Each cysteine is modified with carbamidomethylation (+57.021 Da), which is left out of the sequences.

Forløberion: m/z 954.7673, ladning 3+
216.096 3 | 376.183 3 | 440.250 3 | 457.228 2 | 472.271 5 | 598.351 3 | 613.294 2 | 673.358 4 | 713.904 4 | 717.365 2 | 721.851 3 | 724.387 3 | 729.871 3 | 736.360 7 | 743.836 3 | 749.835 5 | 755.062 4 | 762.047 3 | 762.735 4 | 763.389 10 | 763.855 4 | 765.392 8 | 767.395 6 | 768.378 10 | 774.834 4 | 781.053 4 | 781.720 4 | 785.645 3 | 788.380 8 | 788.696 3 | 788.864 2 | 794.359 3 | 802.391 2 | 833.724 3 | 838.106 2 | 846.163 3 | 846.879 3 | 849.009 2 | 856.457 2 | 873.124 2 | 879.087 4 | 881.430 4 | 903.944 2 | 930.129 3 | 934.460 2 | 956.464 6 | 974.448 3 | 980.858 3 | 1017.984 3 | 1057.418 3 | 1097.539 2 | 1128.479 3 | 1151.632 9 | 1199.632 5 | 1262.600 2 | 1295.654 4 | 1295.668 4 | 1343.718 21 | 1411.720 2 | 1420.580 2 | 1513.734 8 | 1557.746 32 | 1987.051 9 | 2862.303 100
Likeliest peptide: ADEWGDKIPIGIFYEANDMTYEER
P(correct): 0.90
Alternatives: none in contention
Mods: none
Chemical formula: C128H184N30O43S
Precursor error: -1.9 ppm
Cleavages seen: 6 of 23
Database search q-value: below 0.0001
From protein: 2-oxoacid ferredoxin oxidoreductase subunit beta (CPM_0253, A0A1N5SMA6)
Protein positions: 235-258
Organism: Cuniculiplasma divulgatum
Neutral mass: 2861.280 Da
Order not shown by the fragments: A1-I8, P9-I12, Y14-E15, N17-D18, M19-R24
Peak identities: 974.45 -> y16 2+, 1017.98 -> b18 2+, 1057.42 -> y8, 1128.48 -> y9, 1295.67 -> b12, 1420.58 -> y11, 2862.30 -> prec

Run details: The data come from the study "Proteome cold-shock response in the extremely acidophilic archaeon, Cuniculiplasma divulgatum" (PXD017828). The sample originates from Cuniculiplasma divulgatum. Recorded for this sample: strain: S5 (JCM 30642T); material: cells; medium: modified DSMZ medium 88. Peptides were generated by digestion with trypsin.